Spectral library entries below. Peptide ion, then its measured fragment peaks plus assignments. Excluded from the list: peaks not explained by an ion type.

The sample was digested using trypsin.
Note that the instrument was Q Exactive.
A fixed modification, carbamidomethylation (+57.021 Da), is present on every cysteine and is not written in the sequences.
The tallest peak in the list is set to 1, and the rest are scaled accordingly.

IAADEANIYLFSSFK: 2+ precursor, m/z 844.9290
185.128: 1.000 b2
157.133: 0.869 a2
891.457: 0.681 y7
615.317: 0.600 y5
120.081: 0.528 imm. F
129.102: 0.364 y1-H2O
316.113: 0.344 internal-ADE
136.075: 0.337 imm. Y
245.076: 0.336 internal-DE
468.243: 0.327 y4
728.396: 0.277 y6
187.071: 0.252 internal-AD
294.180: 0.240 y2
143.081: 0.201 internal-AA
258.107: 0.153 internal-AAD
147.112: 0.130 y1
228.133: 0.130 internal-NI
277.154: 0.124 y2-NH3
130.085: 0.113 y1-NH3
201.087: 0.106 internal-EA
235.107: 0.082 internal-FS
200.138: 0.075 internal-NI-CO
217.080: 0.073 internal-DE-CO
115.087: 0.072 internal-AA-CO
102.055: 0.069 imm. E
Confidence in the match: 0.99